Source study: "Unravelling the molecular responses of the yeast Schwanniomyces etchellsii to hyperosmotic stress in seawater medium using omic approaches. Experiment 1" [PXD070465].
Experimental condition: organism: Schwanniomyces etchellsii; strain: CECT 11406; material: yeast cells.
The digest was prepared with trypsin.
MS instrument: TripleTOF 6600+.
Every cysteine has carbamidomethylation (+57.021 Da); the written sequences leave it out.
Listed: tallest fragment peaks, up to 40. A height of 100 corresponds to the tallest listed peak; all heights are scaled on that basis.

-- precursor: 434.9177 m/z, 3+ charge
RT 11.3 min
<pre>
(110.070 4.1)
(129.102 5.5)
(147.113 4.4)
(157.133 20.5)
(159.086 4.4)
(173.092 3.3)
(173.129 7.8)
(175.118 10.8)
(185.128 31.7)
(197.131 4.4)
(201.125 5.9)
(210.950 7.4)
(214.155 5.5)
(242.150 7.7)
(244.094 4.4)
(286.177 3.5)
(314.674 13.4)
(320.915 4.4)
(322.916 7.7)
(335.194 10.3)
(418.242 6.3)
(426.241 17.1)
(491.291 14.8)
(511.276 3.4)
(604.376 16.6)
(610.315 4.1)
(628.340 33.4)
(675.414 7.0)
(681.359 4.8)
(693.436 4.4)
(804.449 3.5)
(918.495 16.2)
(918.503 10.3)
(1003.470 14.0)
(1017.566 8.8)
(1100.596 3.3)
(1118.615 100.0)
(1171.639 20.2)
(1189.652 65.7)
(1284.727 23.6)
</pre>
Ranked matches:
#1 LATVNEALSTRK, probability 99%
Calculated monoisotopic mass: 1301.7303 Da | Mass error: +0.7 ppm | Backbone bonds with an ion: 9 of 11 | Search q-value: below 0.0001 | Observed mass: 1301.731 Da
Assigned peaks:
129.102: y1-H2O
147.113: y1
157.133: a2
173.092: int. AT
173.129: int. TV-CO
185.128: b2
201.125: int. TV
244.094: int. NE
286.177: b3
491.291: y4
604.376: y5
610.315: b6-H2O
628.340: b6
675.414: y6
681.359: b7-H2O
804.449: y7
918.503: y8
1017.566: y9
1100.596: y10-H2O
1118.615: y10
1171.639: y11-H2O
1189.652: y11